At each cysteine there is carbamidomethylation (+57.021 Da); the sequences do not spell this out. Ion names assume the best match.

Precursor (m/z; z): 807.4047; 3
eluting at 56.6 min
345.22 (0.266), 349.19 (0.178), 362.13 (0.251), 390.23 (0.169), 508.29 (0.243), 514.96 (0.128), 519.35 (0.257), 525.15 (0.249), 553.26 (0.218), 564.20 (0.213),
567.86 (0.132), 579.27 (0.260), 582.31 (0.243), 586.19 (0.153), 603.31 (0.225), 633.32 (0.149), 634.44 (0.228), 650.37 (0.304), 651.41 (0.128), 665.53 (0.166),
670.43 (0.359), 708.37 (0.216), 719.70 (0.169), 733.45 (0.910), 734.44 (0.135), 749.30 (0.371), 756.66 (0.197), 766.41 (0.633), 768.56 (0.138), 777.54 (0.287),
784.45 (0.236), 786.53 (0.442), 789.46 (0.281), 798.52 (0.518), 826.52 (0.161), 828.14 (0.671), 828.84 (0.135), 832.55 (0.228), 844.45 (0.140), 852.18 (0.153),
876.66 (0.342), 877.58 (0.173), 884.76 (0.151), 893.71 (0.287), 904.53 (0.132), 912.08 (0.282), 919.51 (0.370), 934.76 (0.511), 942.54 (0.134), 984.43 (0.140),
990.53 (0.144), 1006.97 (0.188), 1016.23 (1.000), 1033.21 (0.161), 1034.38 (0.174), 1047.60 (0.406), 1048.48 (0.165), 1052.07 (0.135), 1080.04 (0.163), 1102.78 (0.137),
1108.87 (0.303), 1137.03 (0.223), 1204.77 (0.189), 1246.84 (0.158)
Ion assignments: 1016.23 y21++; 733.45 y7; 828.14 y18++; 766.41 b8; 934.76 y20++; 1047.60 y11; 919.51 y9; 1108.87 y24++; 519.35 y5; 784.45 y17++; 832.55 y8; 634.44 y6; 1137.03 y25++; 553.26 b6; 349.19 y3; 390.23 b5; 1048.48 y11 iso1; 1080.04 b24++ or y23++; 990.53 y10; 844.45 b19++; 734.44 y7 iso1; 942.54 b21-H2O++
Sequence: FGGGAYNVSGGLHGVGASVVN[+0.9840]AVSSR - secure, 98%
Modified residues: deamidation on N21; Formula: C104H162N32O35; Theoretical neutral mass: 2419.1880 Da; Mass error: +1.7 ppm; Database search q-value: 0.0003; Measured neutral mass: 2419.192 Da; Order not shown by the fragments: G3-A5, N7-V8, G10-V15, A22-V23, S24-R26

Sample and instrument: Source species: Cutibacterium granulosum DSM 20700. Digestion protease: trypsin. The mass spectrometer used was Orbitrap Fusion Lumos, with CID as the fragmentation method. Fragment m/z values are accurate only to about 0.5.